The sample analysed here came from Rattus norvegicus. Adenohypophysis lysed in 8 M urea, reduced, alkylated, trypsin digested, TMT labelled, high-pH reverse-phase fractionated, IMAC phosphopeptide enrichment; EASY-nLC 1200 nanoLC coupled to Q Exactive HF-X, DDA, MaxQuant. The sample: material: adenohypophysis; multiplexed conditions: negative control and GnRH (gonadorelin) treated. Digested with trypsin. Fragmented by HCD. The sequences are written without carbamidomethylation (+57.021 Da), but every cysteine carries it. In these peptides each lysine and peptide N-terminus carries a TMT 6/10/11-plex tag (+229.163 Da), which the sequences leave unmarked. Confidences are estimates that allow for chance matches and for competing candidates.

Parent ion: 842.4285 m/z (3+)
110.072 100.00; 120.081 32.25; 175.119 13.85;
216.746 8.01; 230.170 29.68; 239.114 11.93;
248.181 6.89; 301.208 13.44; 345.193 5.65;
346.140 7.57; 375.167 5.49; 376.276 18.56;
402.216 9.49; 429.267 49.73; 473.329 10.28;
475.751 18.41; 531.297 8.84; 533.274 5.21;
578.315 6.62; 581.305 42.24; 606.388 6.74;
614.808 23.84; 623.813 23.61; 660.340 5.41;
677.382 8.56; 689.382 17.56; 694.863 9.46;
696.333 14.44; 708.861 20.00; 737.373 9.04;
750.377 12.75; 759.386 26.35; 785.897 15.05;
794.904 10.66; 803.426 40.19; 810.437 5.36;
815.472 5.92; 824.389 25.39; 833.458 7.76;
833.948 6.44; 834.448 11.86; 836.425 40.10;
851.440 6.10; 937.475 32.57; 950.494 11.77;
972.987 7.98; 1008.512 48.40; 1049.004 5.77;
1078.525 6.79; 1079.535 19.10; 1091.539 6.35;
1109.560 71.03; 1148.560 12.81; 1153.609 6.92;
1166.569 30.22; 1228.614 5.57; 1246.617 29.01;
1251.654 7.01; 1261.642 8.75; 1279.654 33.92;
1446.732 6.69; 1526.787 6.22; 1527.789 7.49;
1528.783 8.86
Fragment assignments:
* 175.119 = y1 +R
* 581.305 = y5
* 696.333 = y6 +D
* 824.389 = y7 +Q
* 937.475 = y8 +L
* 1008.512 = y9 +A
* 1109.560 = y10 +T
* 1246.617 = y11 +H
* 623.813 = y11²⁺
* 1446.732 = y13 +SL
* 1049.004 = y18²⁺
* 301.208 = b1 +A
* 429.267 = b2 +Q
* 689.382 = b4 +PY
* 803.426 = b5 +N
* 950.494 = b6 +F
* 1079.535 = b7 +E
* 1166.569 = b8 +S
* 1279.654 = b9 +L
* 708.861 = b10²⁺ +H
* 759.386 = b11²⁺ +T
* 794.904 = b12²⁺ +A
* 851.440 = b13²⁺ +L
* 972.987 = b15²⁺ +QD
* 1091.539 = y10-H2O
* 1228.614 = y11-H2O
* 614.808 = y11-H2O²⁺
* 1148.560 = b8-H2O
* 1261.642 = b9-H2O
* 750.377 = b11-H2O²⁺
* 785.897 = b12-H2O²⁺
* 1251.654 = a9
* 836.425 = precursor-H2O³⁺
* 239.114 = internal HT
* 375.167 = internal PYN
* 110.072 = imm(H)
* 120.081 = imm(F)
* 230.170 = whole tag
Assignment: AQPYNFESLHTALQDTFASR - secure, 99%
PTMs: only the fixed ones | Explained intensity: 81% | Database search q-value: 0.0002 | Protein's organism: Rattus norvegicus | Neutral mass: 2524.264 Da